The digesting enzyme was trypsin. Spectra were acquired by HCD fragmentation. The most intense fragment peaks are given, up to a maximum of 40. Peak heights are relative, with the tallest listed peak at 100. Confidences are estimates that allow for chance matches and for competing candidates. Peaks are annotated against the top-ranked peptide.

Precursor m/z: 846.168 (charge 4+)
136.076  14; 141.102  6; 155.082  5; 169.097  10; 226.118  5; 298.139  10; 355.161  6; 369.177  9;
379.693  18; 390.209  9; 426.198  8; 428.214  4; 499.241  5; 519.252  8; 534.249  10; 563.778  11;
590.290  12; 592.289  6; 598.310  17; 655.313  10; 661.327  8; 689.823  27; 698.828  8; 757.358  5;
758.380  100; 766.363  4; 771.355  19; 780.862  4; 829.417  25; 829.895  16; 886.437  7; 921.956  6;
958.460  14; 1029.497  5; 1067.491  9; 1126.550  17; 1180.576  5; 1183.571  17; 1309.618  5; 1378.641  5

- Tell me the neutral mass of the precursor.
  3380.643 Da, the result of (m/z minus 1.00728) times 4.

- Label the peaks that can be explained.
  390.209,y4
519.252,y5 +E
590.290,y6 +A
661.327,y7 +A
758.380,y8 +P
379.693,y8++
829.417,y9 +A
958.460,y10 +E
1029.497,y11 +A
1126.550,y12 +P
563.778,y12++
1183.571,y13 +G
592.289,y13++
499.241,b4
598.310,b5 +V
1067.491,b9
534.249,b9++
1180.576,b10 +I
1309.618,b11 +E
655.313,b11++
698.828,b12++ +S
829.895,b14++ +YV
886.437,b15++ +L
921.956,b16++ +A
1378.641,b12-H2O
689.823,b12-H2O++
771.355,b13-H2O++
141.102,internal PA-CO
155.082,internal GP
169.097,internal PA
226.118,internal GPA
298.139,internal PAE
355.161,internal PEQ
369.177,internal PAEA
136.076,Imm-Y

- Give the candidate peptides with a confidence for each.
  (pyro)-QHLHVPEQDIESYVLAADGLGPAEAPAAEASGR
Conf.: 99%

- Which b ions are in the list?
  b4, b5, b9, b10, b11, b12, b14, b15 and b16.